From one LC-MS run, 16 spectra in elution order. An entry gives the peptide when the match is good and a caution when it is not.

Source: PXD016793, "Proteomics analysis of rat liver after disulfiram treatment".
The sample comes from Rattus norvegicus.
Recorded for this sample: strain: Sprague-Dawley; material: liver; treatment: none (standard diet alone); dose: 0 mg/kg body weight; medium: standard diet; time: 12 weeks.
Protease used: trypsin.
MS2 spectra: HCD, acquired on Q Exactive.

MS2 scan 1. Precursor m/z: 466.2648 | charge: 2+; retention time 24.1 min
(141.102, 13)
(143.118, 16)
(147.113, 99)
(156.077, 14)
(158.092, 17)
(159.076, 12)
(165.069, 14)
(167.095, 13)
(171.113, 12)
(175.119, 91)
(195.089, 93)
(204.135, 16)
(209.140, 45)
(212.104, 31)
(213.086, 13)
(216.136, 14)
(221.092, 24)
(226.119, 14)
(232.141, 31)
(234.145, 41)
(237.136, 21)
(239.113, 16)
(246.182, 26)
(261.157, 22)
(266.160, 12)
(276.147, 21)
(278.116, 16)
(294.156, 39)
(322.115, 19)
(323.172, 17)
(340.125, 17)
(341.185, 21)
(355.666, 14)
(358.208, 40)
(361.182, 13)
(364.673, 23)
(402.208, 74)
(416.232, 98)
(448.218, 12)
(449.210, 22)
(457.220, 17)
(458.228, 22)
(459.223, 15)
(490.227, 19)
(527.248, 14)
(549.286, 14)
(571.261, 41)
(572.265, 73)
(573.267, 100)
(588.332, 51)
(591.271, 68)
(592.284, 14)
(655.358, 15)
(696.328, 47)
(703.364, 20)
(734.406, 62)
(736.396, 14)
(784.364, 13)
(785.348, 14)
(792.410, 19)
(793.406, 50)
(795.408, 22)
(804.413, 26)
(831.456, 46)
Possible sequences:
#1 VPGKDTVSK as its M+1 isotope | good, 90%
Identified fragments:
- 147.113: y(1)
- 234.145: y(2)
- 549.286: y(5)
- 734.406: y(7)
- 831.456: y(8)
- 416.232: y(8)^2+
- 216.136: y(2)-18

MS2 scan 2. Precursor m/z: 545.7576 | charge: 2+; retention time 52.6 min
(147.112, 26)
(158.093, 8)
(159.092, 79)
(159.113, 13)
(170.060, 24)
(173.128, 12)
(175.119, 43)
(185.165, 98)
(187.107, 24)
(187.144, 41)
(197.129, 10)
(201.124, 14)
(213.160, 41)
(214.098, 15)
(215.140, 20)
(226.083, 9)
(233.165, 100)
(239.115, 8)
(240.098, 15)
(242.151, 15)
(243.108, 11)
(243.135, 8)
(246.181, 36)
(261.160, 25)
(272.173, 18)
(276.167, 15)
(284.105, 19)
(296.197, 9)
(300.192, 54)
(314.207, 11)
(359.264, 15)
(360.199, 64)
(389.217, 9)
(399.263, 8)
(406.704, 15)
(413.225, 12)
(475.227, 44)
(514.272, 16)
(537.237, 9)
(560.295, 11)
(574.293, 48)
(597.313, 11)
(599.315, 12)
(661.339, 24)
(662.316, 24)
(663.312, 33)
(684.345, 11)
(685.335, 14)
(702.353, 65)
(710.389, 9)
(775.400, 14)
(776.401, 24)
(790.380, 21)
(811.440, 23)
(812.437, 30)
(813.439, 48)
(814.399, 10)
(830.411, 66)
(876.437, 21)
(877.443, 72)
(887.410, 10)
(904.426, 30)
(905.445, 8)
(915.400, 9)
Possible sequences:
#1 WNETFHTR | firm, 98%
Identified fragments:
- 175.119: y(1)
- 276.167: y(2)
- 413.225: y(3)
- 560.295: y(4)
- 661.339: y(5)
- 790.380: y(6)
- 904.426: y(7)
- 158.093: y(1)-17
- 887.410: y(7)-17
- 284.105: b(2)-17
- 537.237: prec-17^2+
- 159.092: imm. W

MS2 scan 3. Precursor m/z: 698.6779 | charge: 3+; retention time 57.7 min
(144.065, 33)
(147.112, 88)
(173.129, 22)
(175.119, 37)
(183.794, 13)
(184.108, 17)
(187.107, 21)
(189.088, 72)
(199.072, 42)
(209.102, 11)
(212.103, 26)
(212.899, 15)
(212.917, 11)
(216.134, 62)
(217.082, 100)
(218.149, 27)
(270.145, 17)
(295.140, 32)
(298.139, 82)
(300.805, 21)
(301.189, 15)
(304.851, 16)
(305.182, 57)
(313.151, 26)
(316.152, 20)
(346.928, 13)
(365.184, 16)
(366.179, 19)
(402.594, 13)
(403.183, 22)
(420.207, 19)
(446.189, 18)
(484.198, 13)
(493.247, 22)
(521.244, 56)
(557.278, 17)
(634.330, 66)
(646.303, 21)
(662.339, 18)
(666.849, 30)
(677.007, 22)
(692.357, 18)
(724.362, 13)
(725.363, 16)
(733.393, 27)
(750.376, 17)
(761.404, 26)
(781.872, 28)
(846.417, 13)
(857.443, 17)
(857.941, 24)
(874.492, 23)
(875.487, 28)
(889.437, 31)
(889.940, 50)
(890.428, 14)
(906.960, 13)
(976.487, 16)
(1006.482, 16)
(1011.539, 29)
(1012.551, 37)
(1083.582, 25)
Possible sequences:
#1 DTVSKDN(deam)GIRPSSLEQM(ox)AK as its M+1 isotope | good, 90%
Identified fragments:
- 147.112: y(1)
- 218.149: y(2)
- 365.184: y(3)
- 493.247: y(4)
- 1006.482: y(9)
- 666.849: y(12)^2+
- 724.362: y(13)^2+
- 781.872: y(14)^2+
- 889.437: y(16)^2+
- 217.082: b(2)
- 316.152: b(3)
- 403.183: b(4)
- 646.303: b(6)
- 301.189: y(3)-64
- 857.443: y(16)-64^2+
- 199.072: b(2)-18
- 298.139: b(3)-18
- 189.088: a(2)
- 677.007: prec-64^3+
- 446.189: int SKDN(deam)
- 857.941: y(16)-64^2+ 13C
- 889.940: y(16)^2+ 13C

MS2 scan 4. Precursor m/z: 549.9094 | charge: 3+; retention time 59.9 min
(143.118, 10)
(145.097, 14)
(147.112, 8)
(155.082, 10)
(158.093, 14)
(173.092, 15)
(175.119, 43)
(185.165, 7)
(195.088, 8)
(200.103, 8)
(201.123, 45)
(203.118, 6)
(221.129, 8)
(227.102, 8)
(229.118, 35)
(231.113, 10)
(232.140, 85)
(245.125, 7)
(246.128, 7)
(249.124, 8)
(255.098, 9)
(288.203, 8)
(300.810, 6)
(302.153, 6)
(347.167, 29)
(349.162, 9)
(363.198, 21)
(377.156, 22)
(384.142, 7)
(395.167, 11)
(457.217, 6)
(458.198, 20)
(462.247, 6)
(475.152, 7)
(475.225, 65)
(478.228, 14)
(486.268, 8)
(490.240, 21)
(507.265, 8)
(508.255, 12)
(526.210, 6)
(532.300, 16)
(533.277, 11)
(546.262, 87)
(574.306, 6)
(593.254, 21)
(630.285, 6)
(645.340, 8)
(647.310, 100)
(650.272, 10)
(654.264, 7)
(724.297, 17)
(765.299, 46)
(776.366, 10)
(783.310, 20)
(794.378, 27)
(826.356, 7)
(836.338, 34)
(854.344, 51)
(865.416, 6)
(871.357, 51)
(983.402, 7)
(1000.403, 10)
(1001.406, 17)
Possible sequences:
#1 EAGHLC(cam)DAFTAQN(deam)GR | firm, 99%
Identified fragments:
- 175.119: y(1)
- 232.140: y(2)
- 347.167: y(3)
- 475.225: y(4)
- 546.262: y(5)
- 647.310: y(6)
- 794.378: y(7)
- 865.416: y(8)
- 395.167: b(4)
- 508.255: b(5)
- 783.310: b(7)
- 854.344: b(8)
- 1001.406: b(9)
- 158.093: y(1)-17
- 457.217: y(4)-18
- 458.198: y(4)-17
- 630.285: y(6)-17
- 776.366: y(7)-18
- 377.156: b(4)-18
- 490.240: b(5)-18
- 650.272: b(6)-18
- 765.299: b(7)-18
- 836.338: b(8)-18
- 983.402: b(9)-18
- 173.092: a(2)
- 195.088: int GH
- 200.103: int AQ
- 221.129: int FT-28
- 231.113: int FT-18
- 249.124: int FT
- 526.210: int HLC(cam)D

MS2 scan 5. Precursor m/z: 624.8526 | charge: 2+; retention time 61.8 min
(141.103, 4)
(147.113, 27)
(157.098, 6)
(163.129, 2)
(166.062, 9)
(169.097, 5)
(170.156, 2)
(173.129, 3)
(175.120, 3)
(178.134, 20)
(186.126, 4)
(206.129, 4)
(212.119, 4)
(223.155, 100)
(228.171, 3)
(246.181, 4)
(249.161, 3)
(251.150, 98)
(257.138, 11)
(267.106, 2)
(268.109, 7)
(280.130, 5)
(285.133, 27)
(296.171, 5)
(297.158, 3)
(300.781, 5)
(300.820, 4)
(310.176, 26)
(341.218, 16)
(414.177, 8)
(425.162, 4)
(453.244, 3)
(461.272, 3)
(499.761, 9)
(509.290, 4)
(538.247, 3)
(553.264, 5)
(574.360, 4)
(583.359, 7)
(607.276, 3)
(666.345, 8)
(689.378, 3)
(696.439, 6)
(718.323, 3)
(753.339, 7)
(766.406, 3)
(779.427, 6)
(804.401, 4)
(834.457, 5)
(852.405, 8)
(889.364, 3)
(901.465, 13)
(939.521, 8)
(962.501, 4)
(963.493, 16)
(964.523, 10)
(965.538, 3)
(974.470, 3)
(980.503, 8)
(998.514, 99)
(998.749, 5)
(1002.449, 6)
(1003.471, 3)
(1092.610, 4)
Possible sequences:
#1 GVQK(cam)ILQDYK | fair, 70%
Identified fragments:
- 147.113: y(1)
- 310.176: y(2)
- 553.264: y(4)
- 666.345: y(5)
- 779.427: y(6)
- 1092.610: y(8)
- 157.098: b(2)
- 583.359: b(5)
- 696.439: b(6)
- 939.521: b(8)
- 453.244: b(4)-17

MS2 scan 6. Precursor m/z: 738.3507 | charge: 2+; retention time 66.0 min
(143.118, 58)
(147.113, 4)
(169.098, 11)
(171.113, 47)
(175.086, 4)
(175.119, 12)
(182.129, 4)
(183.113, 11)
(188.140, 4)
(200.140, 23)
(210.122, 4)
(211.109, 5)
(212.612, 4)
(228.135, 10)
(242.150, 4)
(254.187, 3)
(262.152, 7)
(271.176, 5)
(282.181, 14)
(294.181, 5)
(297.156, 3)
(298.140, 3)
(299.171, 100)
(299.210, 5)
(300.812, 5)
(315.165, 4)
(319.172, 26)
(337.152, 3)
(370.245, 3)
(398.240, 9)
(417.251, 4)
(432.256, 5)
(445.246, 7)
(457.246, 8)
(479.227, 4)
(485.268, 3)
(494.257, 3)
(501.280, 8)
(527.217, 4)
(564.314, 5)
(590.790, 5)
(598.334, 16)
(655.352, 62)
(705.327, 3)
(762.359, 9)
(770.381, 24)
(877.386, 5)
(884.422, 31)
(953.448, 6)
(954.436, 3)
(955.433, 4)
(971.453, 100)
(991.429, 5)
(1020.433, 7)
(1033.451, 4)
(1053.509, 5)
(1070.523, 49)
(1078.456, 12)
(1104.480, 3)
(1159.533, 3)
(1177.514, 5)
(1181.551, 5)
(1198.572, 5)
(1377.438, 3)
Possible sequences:
#1 GIQVSNDGP(ox)C(cam)LGSR | good, 90%
Identified fragments:
- 175.119: y(1)
- 262.152: y(2)
- 319.172: y(3)
- 432.256: y(4)
- 705.327: y(6)
- 762.359: y(7)
- 877.386: y(8)
- 991.429: y(9)
- 1078.456: y(10)
- 1177.514: y(11)
- 171.113: b(2)
- 299.171: b(3)
- 398.240: b(4)
- 485.268: b(5)
- 884.422: b(9)
- 1159.533: y(11)-18
- 143.118: a(2)
- 271.176: a(3)
- 370.245: a(4)
- 200.140: int QV-28
- 228.135: int QV
- 242.150: int IQ
- 297.156: int QVS-18
- 315.165: int QVS

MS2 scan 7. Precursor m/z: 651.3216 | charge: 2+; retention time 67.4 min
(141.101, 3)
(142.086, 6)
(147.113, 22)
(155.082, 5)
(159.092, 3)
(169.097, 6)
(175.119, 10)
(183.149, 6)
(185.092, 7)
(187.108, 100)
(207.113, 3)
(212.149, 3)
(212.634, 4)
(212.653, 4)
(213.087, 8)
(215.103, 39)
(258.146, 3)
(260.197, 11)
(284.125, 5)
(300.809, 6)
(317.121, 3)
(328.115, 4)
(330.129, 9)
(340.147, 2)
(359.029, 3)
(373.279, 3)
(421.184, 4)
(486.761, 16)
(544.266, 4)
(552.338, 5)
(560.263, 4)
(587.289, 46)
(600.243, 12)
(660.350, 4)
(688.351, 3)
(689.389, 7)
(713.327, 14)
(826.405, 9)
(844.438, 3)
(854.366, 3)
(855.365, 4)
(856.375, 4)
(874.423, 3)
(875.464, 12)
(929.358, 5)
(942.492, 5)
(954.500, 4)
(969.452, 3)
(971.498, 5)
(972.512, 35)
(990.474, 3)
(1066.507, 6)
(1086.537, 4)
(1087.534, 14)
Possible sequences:
#1 DVDPGEH(ox)YIIK | tentative, 45%
Identified fragments:
- 147.113: y(1)
- 260.197: y(2)
- 373.279: y(3)
- 689.389: y(5)
- 875.464: y(7)
- 972.512: y(8)
- 486.761: y(8)^2+
- 1087.534: y(9)
- 544.266: y(9)^2+
- 215.103: b(2)
- 330.129: b(3)
- 929.358: b(8)
- 954.500: y(8)-18
- 187.108: a(2)
- 155.082: int PG
- 185.092: int DP-28
- 213.087: int DP
- 284.125: int PGE
- 600.243: int PGEH(ox)Y
- 713.327: int PGEH(ox)YI

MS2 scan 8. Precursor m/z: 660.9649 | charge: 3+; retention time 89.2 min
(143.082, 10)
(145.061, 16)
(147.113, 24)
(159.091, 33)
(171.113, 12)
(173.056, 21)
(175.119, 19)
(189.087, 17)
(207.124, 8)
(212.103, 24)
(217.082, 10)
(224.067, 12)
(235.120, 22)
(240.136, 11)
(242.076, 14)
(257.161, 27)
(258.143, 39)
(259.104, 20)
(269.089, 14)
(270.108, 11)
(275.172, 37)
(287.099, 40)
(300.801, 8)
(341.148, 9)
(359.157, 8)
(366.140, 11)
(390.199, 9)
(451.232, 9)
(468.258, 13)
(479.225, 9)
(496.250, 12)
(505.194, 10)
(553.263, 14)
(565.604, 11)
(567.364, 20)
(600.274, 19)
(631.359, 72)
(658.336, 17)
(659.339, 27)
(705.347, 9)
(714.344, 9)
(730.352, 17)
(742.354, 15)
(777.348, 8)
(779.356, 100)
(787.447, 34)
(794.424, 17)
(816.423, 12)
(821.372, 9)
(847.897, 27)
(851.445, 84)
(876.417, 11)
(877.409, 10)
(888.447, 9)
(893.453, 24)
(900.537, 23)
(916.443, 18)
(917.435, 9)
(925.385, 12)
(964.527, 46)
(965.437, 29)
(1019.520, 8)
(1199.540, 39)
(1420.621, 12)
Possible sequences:
#1 N(deam)GNPNGGGLPHWPEYDQK | good, 95%
Identified fragments:
- 147.113: y(1)
- 275.172: y(2)
- 390.199: y(3)
- 553.263: y(4)
- 779.356: y(6)
- 965.437: y(7)
- 1199.540: y(9)
- 600.274: y(9)^2+
- 742.354: y(13)^2+
- 847.897: y(15)^2+
- 565.604: y(15)^3+
- 173.056: b(2)
- 287.099: b(3)
- 257.161: y(2)-18
- 258.143: y(2)-17
- 269.089: b(3)-18
- 366.140: b(4)-18
- 145.061: a(2)
- 259.104: a(3)
- 496.250: int PNGGGL
- 505.194: int PEYD
- 159.091: imm. W

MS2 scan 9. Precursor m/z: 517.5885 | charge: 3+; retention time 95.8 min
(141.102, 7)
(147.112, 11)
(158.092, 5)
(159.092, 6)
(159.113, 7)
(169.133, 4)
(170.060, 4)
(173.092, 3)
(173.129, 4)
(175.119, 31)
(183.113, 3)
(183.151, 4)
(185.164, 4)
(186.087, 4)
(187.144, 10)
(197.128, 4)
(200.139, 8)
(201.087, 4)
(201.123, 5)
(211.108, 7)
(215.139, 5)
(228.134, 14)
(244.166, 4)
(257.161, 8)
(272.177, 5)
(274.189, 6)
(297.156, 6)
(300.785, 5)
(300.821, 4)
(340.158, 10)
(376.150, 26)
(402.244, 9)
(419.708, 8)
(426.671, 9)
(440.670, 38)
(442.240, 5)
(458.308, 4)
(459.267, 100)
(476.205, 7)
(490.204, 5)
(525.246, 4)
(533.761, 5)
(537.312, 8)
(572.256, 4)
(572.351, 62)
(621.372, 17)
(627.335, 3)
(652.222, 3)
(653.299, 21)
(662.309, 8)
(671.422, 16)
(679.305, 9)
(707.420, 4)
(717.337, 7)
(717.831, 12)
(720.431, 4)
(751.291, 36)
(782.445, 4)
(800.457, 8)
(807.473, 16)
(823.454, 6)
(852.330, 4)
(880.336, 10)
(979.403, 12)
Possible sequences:
#1 VQQEIDEVIGQVR + a calcium ion in place of two protons (+37.947 Da) (site open) | good, 90%
Identified fragments:
- 175.119: y(1)
- 274.189: y(2)
- 402.244: y(3)
- 459.267: y(4)
- 572.351: y(5)
- 671.422: y(6)
- 800.457: y(7)
- 533.761: y(9)^2+
- 662.309: y(11)^2+
- 228.134: b(2)
- 751.291: b(6)
- 880.336: b(7)
- 979.403: b(8)
- 158.092: y(1)-17
- 257.161: y(2)-17
- 442.240: y(4)-17
- 782.445: y(7)-18
- 525.246: y(9)-17^2+
- 653.299: y(11)-18^2+
- 717.337: y(12)-18^2+
- 717.831: y(12)-17^2+
- 211.108: b(2)-17
- 200.139: a(2)
- 186.087: int GQ

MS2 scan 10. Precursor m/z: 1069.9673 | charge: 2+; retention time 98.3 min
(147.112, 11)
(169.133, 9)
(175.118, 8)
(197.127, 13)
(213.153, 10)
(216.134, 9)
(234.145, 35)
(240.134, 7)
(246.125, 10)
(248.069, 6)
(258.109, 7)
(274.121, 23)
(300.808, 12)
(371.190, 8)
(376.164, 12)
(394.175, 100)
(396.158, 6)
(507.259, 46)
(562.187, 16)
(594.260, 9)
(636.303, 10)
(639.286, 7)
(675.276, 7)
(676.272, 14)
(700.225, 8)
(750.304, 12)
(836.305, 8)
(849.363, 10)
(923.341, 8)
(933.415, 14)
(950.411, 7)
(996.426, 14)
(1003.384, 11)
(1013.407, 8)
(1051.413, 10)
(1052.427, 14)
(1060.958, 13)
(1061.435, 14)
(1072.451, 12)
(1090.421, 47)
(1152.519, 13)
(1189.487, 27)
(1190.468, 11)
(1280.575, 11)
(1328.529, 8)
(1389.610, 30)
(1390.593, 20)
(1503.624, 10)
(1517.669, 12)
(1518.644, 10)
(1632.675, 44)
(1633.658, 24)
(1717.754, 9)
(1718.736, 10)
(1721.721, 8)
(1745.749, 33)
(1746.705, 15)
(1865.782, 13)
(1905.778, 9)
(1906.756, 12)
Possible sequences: no confident match

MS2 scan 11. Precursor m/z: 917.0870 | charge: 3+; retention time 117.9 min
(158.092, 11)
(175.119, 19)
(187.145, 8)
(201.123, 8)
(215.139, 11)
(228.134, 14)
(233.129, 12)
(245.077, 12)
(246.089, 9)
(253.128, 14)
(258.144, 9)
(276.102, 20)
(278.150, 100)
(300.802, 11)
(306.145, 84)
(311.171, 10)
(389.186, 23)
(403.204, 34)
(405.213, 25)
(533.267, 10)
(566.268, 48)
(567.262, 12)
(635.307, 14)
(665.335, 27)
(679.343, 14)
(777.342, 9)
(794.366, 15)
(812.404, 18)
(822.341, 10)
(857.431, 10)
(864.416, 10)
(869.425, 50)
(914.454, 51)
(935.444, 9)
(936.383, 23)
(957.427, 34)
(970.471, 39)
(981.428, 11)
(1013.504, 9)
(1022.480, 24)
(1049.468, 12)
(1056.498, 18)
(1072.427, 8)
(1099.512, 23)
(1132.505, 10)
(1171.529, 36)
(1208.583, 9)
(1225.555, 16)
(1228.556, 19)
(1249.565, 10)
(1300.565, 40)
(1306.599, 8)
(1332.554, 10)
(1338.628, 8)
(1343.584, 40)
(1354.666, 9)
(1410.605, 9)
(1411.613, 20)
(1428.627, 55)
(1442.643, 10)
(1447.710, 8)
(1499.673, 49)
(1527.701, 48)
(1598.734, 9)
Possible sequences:
#1 NMKDEGFNITVGVDEETGFVYGGNR as its M+1 isotope | firm, 99%
Identified fragments:
- 175.119: y(1)
- 403.204: y(4)
- 566.268: y(5)
- 665.335: y(6)
- 812.404: y(7)
- 869.425: y(8)
- 970.471: y(9)
- 1099.512: y(10)
- 1228.556: y(11)
- 1343.584: y(12)
- 1442.643: y(13)
- 1499.673: y(14)
- 1598.734: y(15)
- 246.089: b(2)
- 822.341: b(7)
- 936.383: b(8)
- 1049.468: b(9)
- 1306.599: b(12)
- 158.092: y(1)-17
- 1132.505: b(10)-18
- 258.144: int TVG
- 306.145: int TGF
- 405.213: int TGFV

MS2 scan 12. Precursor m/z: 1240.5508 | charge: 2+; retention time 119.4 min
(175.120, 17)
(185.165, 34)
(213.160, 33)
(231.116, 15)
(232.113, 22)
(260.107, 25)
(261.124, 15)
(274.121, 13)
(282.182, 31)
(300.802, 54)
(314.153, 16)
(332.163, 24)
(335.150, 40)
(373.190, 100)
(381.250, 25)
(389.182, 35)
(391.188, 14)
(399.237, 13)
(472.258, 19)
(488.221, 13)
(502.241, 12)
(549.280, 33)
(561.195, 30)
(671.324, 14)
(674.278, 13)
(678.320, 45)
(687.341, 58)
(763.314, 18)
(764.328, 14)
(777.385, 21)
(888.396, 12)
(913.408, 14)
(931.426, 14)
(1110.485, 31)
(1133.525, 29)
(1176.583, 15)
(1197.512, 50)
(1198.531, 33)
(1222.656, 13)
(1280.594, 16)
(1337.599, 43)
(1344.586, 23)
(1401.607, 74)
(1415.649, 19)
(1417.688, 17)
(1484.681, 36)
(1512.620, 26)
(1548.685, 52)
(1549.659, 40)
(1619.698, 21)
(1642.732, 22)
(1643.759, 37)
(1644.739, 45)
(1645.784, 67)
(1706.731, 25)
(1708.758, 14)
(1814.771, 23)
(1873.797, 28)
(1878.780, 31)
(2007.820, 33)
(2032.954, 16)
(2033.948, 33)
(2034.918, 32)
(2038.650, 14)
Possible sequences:
#1 VIC(cam)VEGDSAFGFSGM(ox)EVETIC(cam)R as its M+1 isotope | firm, 99%
Identified fragments:
- 175.120: y(1)
- 335.150: y(2)
- 549.280: y(4)
- 678.320: y(5)
- 777.385: y(6)
- 1110.485: y(9)
- 1197.512: y(10)
- 1344.586: y(11)
- 1401.607: y(12)
- 1548.685: y(13)
- 1619.698: y(14)
- 1706.731: y(15)
- 1878.780: y(17)
- 2007.820: y(18)
- 213.160: b(2)
- 373.190: b(3)
- 472.258: b(4)
- 931.426: b(9)
- 1133.525: y(10)-64
- 1280.594: y(11)-64
- 1484.681: y(13)-64
- 913.408: b(9)-18
- 185.165: a(2)

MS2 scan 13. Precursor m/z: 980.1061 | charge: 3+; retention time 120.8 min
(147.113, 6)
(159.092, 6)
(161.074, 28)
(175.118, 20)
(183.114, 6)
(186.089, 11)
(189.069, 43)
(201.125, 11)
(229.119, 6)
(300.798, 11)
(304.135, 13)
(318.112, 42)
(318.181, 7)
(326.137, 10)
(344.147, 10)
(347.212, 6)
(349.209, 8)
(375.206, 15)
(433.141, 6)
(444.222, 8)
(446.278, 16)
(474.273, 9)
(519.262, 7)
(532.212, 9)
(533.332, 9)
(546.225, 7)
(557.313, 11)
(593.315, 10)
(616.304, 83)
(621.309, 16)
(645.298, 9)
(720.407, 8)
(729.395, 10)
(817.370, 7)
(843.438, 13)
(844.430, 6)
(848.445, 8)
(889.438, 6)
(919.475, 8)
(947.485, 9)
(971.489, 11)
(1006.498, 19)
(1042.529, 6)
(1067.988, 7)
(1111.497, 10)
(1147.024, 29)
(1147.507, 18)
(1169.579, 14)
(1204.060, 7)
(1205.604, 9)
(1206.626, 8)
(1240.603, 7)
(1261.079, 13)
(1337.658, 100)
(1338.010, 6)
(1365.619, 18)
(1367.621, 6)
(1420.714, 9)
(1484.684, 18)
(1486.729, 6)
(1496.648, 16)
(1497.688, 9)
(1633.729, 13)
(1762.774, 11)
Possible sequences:
#1 GMEVDIASGMAIEHMC(cam)YAQNIPTQDR as its M+1 isotope | firm, 99%
Identified fragments:
- 175.118: y(1)
- 519.262: y(4)
- 616.304: y(5)
- 729.395: y(6)
- 843.438: y(7)
- 971.489: y(8)
- 1042.529: y(9)
- 1205.604: y(10)
- 1365.619: y(11)
- 1496.648: y(12)
- 1633.729: y(13)
- 817.370: y(13)^2+
- 1762.774: y(14)
- 1067.988: y(18)^2+
- 1111.497: y(19)^2+
- 1147.024: y(20)^2+
- 1261.079: y(22)^2+
- 189.069: b(2)
- 318.112: b(3)
- 532.212: b(5)
- 645.298: b(6)
- 161.074: a(2)
- 201.125: int EV-28
- 229.119: int EV
- 326.137: int EVD-18
- 344.147: int EVD

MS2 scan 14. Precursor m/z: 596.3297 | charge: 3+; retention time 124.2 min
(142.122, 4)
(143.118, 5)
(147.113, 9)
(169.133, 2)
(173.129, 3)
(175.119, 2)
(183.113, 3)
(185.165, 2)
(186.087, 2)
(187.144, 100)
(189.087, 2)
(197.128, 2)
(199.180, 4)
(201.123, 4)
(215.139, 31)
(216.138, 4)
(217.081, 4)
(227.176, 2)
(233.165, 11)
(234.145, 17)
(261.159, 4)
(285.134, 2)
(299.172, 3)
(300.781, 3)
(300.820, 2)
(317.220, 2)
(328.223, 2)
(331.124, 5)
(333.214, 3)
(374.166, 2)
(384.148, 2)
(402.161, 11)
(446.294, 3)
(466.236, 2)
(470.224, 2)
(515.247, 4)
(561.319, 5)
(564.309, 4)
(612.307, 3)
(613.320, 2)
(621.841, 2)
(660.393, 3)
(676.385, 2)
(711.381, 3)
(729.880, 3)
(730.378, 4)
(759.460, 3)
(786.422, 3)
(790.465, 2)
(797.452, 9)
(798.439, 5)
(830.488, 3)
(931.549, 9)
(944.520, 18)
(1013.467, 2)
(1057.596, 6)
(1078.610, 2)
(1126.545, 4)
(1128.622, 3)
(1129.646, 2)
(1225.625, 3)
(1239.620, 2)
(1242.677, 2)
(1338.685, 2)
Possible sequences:
#1 TLISENAIFHVDLVSK as its M+1 isotope | firm, 99%
Identified fragments:
- 147.113: y(1)
- 234.145: y(2)
- 333.214: y(3)
- 446.294: y(4)
- 561.319: y(5)
- 660.393: y(6)
- 797.452: y(7)
- 944.520: y(8)
- 1057.596: y(9)
- 1128.622: y(10)
- 1242.677: y(11)
- 621.841: y(11)^2+
- 729.880: y(13)^2+
- 786.422: y(14)^2+
- 215.139: b(2)
- 328.223: b(3)
- 613.320: b(11)^2+
- 216.138: y(2)-18
- 197.128: b(2)-18
- 711.381: b(7)-18
- 187.144: a(2)
- 173.129: int IS-28
- 183.113: int IS-18
- 186.087: int NA
- 189.087: int SE-28
- 199.180: int LI-28
- 201.123: int IS
- 217.081: int SE
- 227.176: int LI
- 233.165: int IF-28
- 261.159: int IF
- 285.134: int FH
- 299.172: int NAI
- 331.124: int SEN
- 402.161: int SENA
- 730.378: y(13)^2+ 13C

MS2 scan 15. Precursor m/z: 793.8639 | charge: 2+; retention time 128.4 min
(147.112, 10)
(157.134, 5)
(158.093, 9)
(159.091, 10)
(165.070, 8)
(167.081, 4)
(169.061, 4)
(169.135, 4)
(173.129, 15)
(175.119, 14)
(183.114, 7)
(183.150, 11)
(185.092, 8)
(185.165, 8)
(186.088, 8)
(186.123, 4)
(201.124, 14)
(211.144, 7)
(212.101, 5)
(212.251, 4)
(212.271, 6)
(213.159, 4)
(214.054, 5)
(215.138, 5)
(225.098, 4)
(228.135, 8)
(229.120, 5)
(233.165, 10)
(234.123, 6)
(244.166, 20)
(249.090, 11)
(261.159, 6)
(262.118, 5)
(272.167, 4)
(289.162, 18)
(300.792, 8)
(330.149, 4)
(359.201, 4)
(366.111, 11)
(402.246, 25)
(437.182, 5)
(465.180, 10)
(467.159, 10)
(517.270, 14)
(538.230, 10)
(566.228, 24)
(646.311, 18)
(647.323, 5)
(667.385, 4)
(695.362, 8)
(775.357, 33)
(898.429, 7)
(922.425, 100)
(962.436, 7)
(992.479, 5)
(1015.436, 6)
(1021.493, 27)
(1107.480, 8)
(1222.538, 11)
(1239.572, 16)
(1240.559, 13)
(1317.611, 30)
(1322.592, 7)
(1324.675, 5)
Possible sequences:
#1 VTM(ox)W(diox)VFEEDIGGR | good, 90%
Identified fragments:
- 175.119: y(1)
- 289.162: y(3)
- 402.246: y(4)
- 517.270: y(5)
- 646.311: y(6)
- 775.357: y(7)
- 922.425: y(8)
- 1021.493: y(9)
- 1239.572: y(10)
- 201.124: b(2)
- 566.228: b(4)
- 158.093: y(1)-17
- 1222.538: y(10)-17
- 1322.592: y(11)-64
- 183.114: b(2)-18
- 330.149: b(3)-18
- 173.129: a(2)
- 538.230: a(4)
- 228.135: int IGG
- 229.120: int DI
- 249.090: int TM(ox)
- 366.111: int M(ox)W(diox)
- 465.180: int M(ox)W(diox)V
- 467.159: int TM(ox)W(diox)
- 159.091: imm. W

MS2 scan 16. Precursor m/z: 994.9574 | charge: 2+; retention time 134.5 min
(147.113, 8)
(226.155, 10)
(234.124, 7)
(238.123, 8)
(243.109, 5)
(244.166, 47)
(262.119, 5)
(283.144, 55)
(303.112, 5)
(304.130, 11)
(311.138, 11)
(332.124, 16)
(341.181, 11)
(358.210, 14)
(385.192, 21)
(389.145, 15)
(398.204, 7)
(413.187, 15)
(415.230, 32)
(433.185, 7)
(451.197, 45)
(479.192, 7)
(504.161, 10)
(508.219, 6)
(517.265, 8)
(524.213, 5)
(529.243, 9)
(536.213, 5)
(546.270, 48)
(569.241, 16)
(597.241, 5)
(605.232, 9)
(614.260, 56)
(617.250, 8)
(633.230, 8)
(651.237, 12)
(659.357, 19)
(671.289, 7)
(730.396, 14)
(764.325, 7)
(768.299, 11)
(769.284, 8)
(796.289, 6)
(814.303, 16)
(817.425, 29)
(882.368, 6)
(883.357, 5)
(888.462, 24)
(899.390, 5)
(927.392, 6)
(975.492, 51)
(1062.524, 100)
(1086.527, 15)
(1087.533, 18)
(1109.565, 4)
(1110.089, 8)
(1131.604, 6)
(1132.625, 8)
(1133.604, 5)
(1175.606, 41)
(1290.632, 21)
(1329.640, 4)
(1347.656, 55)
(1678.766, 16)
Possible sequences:
#1 YFD(-h2o)SFGDLSSASAIMGNPK | fair, 70%
#2 YFDS(-h2o)FGDLSSASAIMGNPK | speculative, 20%
Identified fragments, assuming the first:
- 147.113: y(1)
- 244.166: y(2)
- 358.210: y(3)
- 415.230: y(4)
- 546.270: y(5)
- 659.357: y(6)
- 730.396: y(7)
- 817.425: y(8)
- 888.462: y(9)
- 975.492: y(10)
- 1062.524: y(11)
- 1175.606: y(12)
- 1290.632: y(13)
- 1347.656: y(14)
- 1678.766: y(17)
- 311.138: b(2)
- 814.303: b(7)
- 927.392: b(8)
- 226.155: y(2)-18
- 341.181: y(3)-17
- 398.204: y(4)-17
- 529.243: y(5)-17
- 1329.640: y(14)-18
- 796.289: b(7)-18
- 283.144: a(2)
- 899.390: a(8)
- 303.112: int MGN
- 332.124: int FD(-h2o)S
- 389.145: int D(-h2o)SFG
- 479.192: int FD(-h2o)SF